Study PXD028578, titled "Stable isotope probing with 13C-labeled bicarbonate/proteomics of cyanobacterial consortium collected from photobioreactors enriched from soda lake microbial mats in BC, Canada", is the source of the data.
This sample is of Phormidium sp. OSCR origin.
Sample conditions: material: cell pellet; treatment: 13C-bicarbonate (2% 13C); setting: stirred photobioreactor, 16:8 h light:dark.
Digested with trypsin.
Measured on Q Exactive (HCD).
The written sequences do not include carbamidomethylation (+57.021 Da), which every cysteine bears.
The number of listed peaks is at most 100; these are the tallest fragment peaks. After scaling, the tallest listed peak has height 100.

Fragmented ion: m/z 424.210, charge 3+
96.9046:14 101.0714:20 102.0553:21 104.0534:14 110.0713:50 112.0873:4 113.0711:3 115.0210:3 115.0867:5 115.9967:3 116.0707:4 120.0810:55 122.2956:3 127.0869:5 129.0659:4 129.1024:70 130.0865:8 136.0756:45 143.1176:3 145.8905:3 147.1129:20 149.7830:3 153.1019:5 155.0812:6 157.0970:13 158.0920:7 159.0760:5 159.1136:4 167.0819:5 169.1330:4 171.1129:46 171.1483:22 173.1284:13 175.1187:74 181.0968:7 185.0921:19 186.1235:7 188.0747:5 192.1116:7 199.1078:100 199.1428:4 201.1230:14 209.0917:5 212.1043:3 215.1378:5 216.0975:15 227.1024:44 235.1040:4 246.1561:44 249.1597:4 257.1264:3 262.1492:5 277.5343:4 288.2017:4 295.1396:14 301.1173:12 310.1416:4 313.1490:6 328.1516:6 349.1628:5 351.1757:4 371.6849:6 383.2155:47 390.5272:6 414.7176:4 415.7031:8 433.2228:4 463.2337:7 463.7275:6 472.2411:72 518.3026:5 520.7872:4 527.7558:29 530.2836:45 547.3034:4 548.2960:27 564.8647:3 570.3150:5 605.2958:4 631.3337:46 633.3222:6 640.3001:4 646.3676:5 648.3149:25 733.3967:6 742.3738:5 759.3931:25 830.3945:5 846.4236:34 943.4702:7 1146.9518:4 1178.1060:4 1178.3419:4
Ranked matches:
1) TPEPSQTFHAR, probability 99%
Mods: none; Chemical formula: C55H83N17O18; Calculated mass: 1269.6102 Da; Intensity explained: 65%; Bond coverage: 10 of 10; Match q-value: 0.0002; Neutral mass: 1269.608 Da
Assigned peaks: 101.0714 = imm. Q, 102.0553 = imm. E, 110.0713 = imm. H, 112.0873 = imm. R-NH3, 120.0810 = imm. F, 157.0970 = internal PS-CO, 158.0920 = y1-NH3+, 167.0819 = internal PS-H2O, 171.1129 = a2+, 175.1187 = y1+, 181.0968 = b2-H2O+, 185.0921 = internal PS, 192.1116 = y3++, 199.1078 = b2+, 209.0917 = internal PE-H2O, 216.0975 = internal SQ, 227.1024 = internal PE, 246.1561 = y2+, 295.1396 = internal PSQ-H2O, 310.1416 = b3-H2O+, 313.1490 = internal PSQ, 328.1516 = b3+, 371.6849 = y6-NH3++, 383.2155 = y3+, 390.5272 = y10+++, 463.2337 = y8-H2O++, 463.7275 = y8-NH3++, 472.2411 = y8++, 527.7558 = y9-H2O++, 530.2836 = y4+, 631.3337 = y5+, 640.3001 = b6+, 759.3931 = y6+, 846.4236 = y7+, 943.4702 = y8+